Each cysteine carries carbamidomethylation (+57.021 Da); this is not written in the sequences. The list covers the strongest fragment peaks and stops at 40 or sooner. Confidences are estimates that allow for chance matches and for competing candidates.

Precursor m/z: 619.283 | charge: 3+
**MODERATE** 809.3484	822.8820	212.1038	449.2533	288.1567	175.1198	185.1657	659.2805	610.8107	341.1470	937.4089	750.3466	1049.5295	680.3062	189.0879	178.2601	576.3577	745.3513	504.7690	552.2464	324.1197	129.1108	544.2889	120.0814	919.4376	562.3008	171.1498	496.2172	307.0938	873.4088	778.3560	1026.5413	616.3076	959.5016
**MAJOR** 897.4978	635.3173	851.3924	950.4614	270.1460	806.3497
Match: ESHAAYFLQEQEM[Oxidation]TR
Confidence: 99%
Other contenders: n/a
Matched intensity: 30%; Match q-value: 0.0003; Order not fixed by the main ion series: E1-A5, M13-T14
Ion assignments:
* 120.0814 = immonium F
* 175.1198 = y1
* 189.0879 = a2
* 212.1038 = y3²⁺
* 496.2172 = b5
* 552.2464 = y4
* 616.3076 = y5-CH4SO
* 659.2805 = b6
* 680.3062 = y5
* 745.3513 = y6-CH4SO
* 778.3560 = a7
* 806.3497 = b7
* 809.3484 = y6
* 873.4088 = y7-CH4SO
* 919.4376 = b8
* 937.4089 = y7

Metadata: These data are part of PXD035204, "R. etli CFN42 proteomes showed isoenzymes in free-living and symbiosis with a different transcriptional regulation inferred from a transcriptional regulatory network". The sample under study is from Rhizobium etli CFN 42. Comparative proteomics of Rhizobium etli CFN42 grown free-living for 6 h in ammonium-succinate minimal medium versus bacteroids isolated from Phaseolus vulgaris nodules at 18 days post-inoculation. Protein profiles were used to identify condition-specific isoenzymes and to infer transcriptional regulatory networks for each state. Sample details: strain: CFN42; material: bacteroids from root nodules; setting: symbiosis with Phaseolus vulgaris; time: 18 days post-inoculation. Proteins were cut into peptides with trypsin. Note that the data were acquired on LTQ with HCD fragmentation.